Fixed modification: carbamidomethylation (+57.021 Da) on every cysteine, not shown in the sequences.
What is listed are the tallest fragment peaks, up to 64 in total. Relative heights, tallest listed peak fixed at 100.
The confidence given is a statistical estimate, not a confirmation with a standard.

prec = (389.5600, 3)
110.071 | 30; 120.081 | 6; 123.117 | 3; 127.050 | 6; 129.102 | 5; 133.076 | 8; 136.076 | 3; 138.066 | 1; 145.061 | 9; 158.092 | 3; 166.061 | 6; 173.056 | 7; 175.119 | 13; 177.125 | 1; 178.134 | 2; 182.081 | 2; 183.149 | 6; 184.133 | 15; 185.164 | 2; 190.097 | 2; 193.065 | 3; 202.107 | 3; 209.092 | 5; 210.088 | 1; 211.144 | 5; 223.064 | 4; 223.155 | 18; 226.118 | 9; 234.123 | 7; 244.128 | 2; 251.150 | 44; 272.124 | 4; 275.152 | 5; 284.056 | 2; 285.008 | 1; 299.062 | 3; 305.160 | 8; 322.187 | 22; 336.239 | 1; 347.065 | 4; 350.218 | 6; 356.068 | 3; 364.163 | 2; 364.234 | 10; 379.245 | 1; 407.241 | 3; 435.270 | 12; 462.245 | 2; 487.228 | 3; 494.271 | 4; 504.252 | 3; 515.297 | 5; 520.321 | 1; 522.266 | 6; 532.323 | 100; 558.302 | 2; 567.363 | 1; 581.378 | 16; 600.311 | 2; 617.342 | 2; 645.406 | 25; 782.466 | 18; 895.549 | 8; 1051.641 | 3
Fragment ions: imm H (110.071), imm F (120.081), a2 (145.061), y1-NH3 (158.092), b2 (173.056), y1 (175.119), IP-CO internal (183.149), IP internal (211.144), LH-CO internal (223.155), a3 (244.128), LH internal (251.150), b3 (272.124), y2-NH3 (305.160), y2 (322.187), VLH internal (350.218), LHI internal (364.234), GVLH internal (407.241), y3 (435.270), a5 (494.271), b5-H2O (504.252), y4-NH3 (515.297), b5 (522.266), y4 (532.323), b6-H2O (617.342), y5 (645.406), y6 (782.466), y7 (895.549), y9 (1051.641)
Ranked matches:
1. DGVLHIPIFR | 0.99
Modifications: none; Chemical formula: C55H87N15O13; Precursor error: -2.2 ppm; Explained intensity: 73%; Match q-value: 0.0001; Protein match: Extracellular matrix organizing protein FRAS1 isoform X1 (fras1, A0A0R4IQJ3); Protein positions: 2931-2940; Species: Danio rerio

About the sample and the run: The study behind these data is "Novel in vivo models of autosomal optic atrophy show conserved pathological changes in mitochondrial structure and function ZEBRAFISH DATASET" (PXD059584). Material from Danio rerio was analysed. Conditions of this sample: material: larval heads. For digestion, trypsin was used. Note that the instrument was Q Exactive. Fragments with a clear isotope pattern were recalculated as singly charged ions.